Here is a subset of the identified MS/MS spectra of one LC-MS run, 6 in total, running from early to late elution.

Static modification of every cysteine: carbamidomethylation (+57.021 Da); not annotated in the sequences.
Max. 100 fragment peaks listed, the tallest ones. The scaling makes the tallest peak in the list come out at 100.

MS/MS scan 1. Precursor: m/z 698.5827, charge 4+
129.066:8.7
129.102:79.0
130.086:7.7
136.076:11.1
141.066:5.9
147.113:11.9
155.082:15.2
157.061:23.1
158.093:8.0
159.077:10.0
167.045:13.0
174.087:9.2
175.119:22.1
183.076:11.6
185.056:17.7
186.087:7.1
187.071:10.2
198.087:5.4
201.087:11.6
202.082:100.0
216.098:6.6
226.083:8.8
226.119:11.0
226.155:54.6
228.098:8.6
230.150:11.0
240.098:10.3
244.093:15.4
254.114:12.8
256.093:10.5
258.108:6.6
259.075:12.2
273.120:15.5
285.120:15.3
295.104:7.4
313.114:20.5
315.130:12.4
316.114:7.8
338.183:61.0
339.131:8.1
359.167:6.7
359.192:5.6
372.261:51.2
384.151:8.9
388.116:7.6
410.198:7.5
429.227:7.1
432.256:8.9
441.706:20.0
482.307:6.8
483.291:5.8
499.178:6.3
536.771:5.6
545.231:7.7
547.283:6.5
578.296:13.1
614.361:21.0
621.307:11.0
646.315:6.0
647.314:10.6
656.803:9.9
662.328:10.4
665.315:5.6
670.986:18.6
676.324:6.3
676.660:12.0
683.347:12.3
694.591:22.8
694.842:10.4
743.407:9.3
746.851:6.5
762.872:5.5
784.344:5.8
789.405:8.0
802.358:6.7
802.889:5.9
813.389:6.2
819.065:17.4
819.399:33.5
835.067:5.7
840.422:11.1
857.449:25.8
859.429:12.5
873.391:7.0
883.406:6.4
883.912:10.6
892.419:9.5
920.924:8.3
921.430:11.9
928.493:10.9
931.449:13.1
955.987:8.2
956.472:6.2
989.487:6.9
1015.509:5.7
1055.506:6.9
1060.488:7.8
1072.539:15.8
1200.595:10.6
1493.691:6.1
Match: SNAGADAETKEPKYEGAGSANENQPKK
Probability: 99%
Chemical formula: C115H183N35O46; Matched intensity: 43%; Species: Homo sapiens
Matched peaks:
  147.113 y1
  372.261 y3
  614.361 y5
  743.407 y6
  857.449 y7
  429.227 y7(2+)
  928.493 y8
  1015.509 y9
  1072.539 y10
  536.771 y10(2+)
  1200.595 y12
  746.851 y14(2+)
  859.429 y16(2+)
  202.082 b2
  273.120 b3
  129.102 y1-H2O
  130.086 y1-NH3
  482.307 y4-H2O
  483.291 y4-NH3
  1055.506 y10-NH3
  656.803 y13-NH3(2+)
  185.056 b2-NH3
  256.093 b3-NH3
  313.114 b4-NH3
  384.151 b5-NH3
  499.178 b6-NH3
  174.087 a2
  186.087 int GAG
  198.087 int AGS-H2O
  216.098 int AGS
  244.093 int GAD
  258.108 int ADA
  315.130 int ANE
  316.114 int DAE
  359.192 int ETK
  136.076 immonium Y

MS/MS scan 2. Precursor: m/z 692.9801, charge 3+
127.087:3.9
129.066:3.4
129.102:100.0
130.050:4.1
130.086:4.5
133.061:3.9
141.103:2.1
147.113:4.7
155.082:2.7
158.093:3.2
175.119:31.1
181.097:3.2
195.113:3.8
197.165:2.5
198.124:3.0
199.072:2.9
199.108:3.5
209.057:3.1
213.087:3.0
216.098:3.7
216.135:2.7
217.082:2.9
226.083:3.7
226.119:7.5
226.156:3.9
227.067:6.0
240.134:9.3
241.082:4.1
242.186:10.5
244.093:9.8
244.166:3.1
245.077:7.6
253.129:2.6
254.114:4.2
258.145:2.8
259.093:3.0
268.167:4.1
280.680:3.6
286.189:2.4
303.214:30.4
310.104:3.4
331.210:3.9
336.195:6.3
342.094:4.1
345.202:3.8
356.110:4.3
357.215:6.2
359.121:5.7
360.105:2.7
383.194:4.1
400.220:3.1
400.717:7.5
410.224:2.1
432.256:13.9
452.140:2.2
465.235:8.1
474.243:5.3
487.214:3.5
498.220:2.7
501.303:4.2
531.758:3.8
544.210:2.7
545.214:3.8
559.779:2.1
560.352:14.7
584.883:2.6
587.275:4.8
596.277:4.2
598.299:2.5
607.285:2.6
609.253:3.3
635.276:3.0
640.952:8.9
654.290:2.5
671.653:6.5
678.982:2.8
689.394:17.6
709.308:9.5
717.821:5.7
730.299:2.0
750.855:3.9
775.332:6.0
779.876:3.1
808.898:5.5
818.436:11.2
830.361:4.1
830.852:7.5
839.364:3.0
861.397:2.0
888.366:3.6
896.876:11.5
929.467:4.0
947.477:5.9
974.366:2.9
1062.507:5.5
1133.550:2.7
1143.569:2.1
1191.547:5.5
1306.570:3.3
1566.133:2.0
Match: (carb)-LKDQDQDEDEEEKEKR
Probability: 99%
Chemical formula: C82H133N25O38; Matched intensity: 70%; Species: Homo sapiens
Matched peaks:
  175.119 y1
  303.214 y2
  432.256 y3
  560.352 y4
  280.680 y4(2+)
  689.394 y5
  345.202 y5(2+)
  818.436 y6
  947.477 y7
  474.243 y7(2+)
  1062.507 y8
  531.758 y8(2+)
  1191.547 y9
  596.277 y9(2+)
  1306.570 y10
  717.821 y11(2+)
  775.332 y12(2+)
  839.364 y13(2+)
  896.876 y14(2+)
  640.952 y15(3+)
  400.220 b3
  158.093 y1-NH3
  286.189 y2-NH3
  336.195 y5-H2O(2+)
  400.717 y6-H2O(2+)
  929.467 y7-H2O
  465.235 y7-H2O(2+)
  587.275 y9-H2O(2+)
  709.308 y11-NH3(2+)
  830.361 y13-H2O(2+)
  830.852 y13-NH3(2+)
  888.366 y14-NH3(2+)
  268.167 b2-NH3
  383.194 b3-NH3
  129.102 a1
  216.098 int DQ-CO
  217.082 int DE-CO
  227.067 int DE-H2O
  240.134 int EK-H2O
  241.082 int EE-H2O
  244.093 int DQ
  245.077 int DE
  258.145 int EK
  259.093 int EE
  342.094 int DED-H2O
  359.121 int DQD
  360.105 int DED
  487.214 int KDQD

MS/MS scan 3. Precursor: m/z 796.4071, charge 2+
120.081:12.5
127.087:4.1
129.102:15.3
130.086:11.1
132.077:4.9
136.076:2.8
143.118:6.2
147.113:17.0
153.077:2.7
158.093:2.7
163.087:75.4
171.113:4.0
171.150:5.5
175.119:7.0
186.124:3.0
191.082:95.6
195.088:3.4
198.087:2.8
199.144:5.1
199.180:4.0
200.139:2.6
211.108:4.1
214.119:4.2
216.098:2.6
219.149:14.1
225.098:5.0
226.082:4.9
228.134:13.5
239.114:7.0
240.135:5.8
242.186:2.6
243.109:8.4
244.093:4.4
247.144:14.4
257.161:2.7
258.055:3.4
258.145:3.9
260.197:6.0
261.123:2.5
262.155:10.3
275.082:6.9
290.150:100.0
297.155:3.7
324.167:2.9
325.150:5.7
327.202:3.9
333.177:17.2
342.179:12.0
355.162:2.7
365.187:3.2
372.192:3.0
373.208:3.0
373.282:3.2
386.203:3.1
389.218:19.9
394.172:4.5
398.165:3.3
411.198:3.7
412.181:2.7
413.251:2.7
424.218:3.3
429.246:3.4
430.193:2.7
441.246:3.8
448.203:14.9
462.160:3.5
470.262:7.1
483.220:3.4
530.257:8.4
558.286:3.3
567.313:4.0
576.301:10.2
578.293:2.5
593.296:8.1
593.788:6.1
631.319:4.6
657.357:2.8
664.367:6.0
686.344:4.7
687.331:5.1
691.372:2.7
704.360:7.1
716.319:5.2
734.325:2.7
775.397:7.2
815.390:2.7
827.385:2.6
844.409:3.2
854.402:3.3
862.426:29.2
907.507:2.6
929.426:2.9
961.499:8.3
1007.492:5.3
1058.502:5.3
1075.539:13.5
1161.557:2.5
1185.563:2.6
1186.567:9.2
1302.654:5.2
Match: (carb)-FVVQNVSAQKDGEK
Probability: 99%
Chemical formula: C68H110N20O24; Matched intensity: 70%; Species: Homo sapiens
Matched peaks:
  147.113 y1
  333.177 y3
  448.203 y4
  576.301 y5
  704.360 y6
  775.397 y7
  862.426 y8
  961.499 y9
  1075.539 y10
  1302.654 y12
  191.082 b1
  290.150 b2
  389.218 b3
  631.319 b5
  129.102 y1-H2O
  130.086 y1-NH3
  258.145 y2-H2O
  430.193 y4-H2O
  558.286 y5-H2O
  686.344 y6-H2O
  687.331 y6-NH3
  844.409 y8-H2O
  1058.502 y10-NH3
  1186.567 y11-NH3
  593.296 y11-H2O(2+)
  593.788 y11-NH3(2+)
  163.087 a1
  262.155 a2
  171.150 int VV-CO
  186.124 int NV-CO
  199.144 int VV
  200.139 int VQ-CO
  214.119 int NV
  228.134 int VQ
  243.109 int QN
  257.161 int QK
  327.202 int VVQ
  342.179 int VQN
  386.203 int VSAQ
  441.246 int VVQN
  120.081 immonium F

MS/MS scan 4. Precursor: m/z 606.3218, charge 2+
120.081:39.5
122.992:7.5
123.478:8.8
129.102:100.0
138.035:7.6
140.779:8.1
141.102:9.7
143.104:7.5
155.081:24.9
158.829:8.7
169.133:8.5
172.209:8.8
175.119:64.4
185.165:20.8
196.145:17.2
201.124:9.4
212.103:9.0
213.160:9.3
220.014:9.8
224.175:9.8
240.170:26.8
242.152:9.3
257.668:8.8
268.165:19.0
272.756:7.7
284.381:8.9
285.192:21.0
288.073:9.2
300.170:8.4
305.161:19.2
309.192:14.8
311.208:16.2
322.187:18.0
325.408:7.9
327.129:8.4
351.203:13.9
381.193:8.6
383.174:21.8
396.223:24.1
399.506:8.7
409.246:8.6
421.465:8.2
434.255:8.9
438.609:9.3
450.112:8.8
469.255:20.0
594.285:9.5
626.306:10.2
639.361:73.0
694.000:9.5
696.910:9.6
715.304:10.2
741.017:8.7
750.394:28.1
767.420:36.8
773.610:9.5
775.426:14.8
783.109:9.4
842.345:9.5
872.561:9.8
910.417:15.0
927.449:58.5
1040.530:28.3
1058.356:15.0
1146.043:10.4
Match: (carb)-KLCQGLFFR
Probability: 99%
Chemical formula: C55H86N16O13S; Matched intensity: 40%; Species: Homo sapiens
Matched peaks:
  175.119 y1
  322.187 y2
  469.255 y3
  639.361 y5
  767.420 y6
  927.449 y7
  1040.530 y8
  285.192 b2
  305.161 y2-NH3
  750.394 y6-NH3
  910.417 y7-NH3
  268.165 b2-NH3
  120.081 immonium F

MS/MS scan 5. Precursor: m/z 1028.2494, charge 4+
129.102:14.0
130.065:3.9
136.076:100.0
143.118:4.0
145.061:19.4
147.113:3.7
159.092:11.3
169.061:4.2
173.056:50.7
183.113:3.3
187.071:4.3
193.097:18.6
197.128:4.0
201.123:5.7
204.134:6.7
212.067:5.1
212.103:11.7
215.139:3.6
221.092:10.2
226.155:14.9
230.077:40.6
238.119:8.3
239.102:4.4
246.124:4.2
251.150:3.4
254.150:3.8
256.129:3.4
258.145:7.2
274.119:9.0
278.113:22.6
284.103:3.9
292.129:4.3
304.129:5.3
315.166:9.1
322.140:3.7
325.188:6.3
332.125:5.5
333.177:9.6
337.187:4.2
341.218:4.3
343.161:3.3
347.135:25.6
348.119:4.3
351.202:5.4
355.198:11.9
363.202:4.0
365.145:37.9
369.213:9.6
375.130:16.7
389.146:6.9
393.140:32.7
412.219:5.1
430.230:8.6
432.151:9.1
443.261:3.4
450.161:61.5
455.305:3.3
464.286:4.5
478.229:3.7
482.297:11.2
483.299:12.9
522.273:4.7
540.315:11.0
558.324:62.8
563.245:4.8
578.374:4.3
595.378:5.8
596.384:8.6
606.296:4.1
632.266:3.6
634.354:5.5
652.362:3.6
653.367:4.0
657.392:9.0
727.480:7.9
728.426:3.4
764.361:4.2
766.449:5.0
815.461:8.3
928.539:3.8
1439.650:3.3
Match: (carb)-EGYGLSWNPNLSGHLLSASDDHTICLWDISAVPKEGK
Probability: 90%
Chemical formula: C181H273N49O59S; Matched intensity: 76%; Species: Homo sapiens
Matched peaks:
  147.113 y1
  204.134 y2
  333.177 y3
  558.324 y5
  657.392 y6
  728.426 y7
  815.461 y8
  928.539 y9
  173.056 b1
  230.077 b2
  393.140 b3
  450.161 b4
  563.245 b5
  129.102 y1-H2O
  315.166 y3-H2O
  443.261 y4-H2O
  540.315 y5-H2O
  212.067 b2-H2O
  375.130 b3-H2O
  432.151 b4-H2O
  632.266 b6-H2O
  145.061 a1
  365.145 a3
  169.061 int EG-H2O
  183.113 int LS-H2O
  187.071 int EG
  193.097 int GY-CO
  197.128 int VP
  201.123 int LS
  212.103 int NP
  215.139 int TI
  221.092 int GY
  226.155 int PK
  246.124 int SW-CO
  251.150 int HL
  258.145 int KE
  274.119 int SW
  278.113 int GYG
  325.188 int PNL
  337.187 int PKE-H2O
  355.198 int PKE
  412.219 int PNLS
  606.296 int PNLSGH
  136.076 immonium Y
  159.092 immonium W

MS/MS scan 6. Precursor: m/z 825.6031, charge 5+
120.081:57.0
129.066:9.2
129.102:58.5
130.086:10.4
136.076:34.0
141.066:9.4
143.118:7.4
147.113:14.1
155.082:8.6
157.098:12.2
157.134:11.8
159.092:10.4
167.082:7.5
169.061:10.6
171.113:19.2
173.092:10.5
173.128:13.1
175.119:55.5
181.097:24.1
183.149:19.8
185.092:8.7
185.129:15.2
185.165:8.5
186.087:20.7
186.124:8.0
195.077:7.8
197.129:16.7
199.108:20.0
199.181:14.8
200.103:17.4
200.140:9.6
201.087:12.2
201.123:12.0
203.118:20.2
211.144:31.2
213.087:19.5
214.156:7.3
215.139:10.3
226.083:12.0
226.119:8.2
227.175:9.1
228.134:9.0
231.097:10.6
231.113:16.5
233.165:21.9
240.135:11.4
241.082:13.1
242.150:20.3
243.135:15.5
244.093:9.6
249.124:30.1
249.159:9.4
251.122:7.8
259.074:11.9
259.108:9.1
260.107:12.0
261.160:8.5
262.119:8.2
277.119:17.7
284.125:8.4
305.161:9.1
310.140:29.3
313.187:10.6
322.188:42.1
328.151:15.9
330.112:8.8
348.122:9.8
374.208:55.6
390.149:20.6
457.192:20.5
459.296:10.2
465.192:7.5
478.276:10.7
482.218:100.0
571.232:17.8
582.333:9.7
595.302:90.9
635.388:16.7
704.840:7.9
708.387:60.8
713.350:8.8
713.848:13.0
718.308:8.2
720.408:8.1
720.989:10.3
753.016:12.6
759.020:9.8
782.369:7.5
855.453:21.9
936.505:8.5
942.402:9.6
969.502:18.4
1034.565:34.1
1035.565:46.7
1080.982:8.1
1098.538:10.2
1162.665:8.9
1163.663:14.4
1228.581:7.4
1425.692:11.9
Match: EFMQKYDKNSDGKIEM(ox)AELAQILPTEENFLLCFR
Probability: 90%
Chemical formula: C182H283N45O58S3; Matched intensity: 44%; Species: Homo sapiens
Matched peaks:
  175.119 y1
  322.188 y2
  482.218 y3
  595.302 y4
  708.387 y5
  855.453 y6
  969.502 y7
  1098.538 y8
  1425.692 y11
  713.350 y11(2+)
  277.119 b2
  942.402 b7
  1080.982 b18(2+)
  720.989 b18(3+)
  782.369 b20(3+)
  305.161 y2-NH3
  465.192 y3-NH3
  259.108 b2-H2O
  390.149 b3-H2O
  249.124 a2
  310.140 int PTE-H2O
  313.187 int LAQ
  328.151 int PTE
  330.112 int EM(ox)A-H2O
  348.122 int EM(ox)A
  457.192 int PTEE
  571.232 int PTEEN
  718.308 int PTEENF
  120.081 immonium F
  136.076 immonium Y
  713.848 y11(2+) 13C

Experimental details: Species sampled: Homo sapiens. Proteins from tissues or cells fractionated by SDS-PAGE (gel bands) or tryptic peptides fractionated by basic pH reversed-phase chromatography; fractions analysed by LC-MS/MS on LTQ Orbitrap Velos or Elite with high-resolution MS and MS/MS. Sample conditions: clinical group: histologically normal; time: fetal; material: testis; extract: basic reversed-phase peptide fractionation; method: basic reversed-phase fractionation, LTQ Orbitrap Elite; fraction: 13. Enzymatic digestion was performed using trypsin. Frag. method: HCD.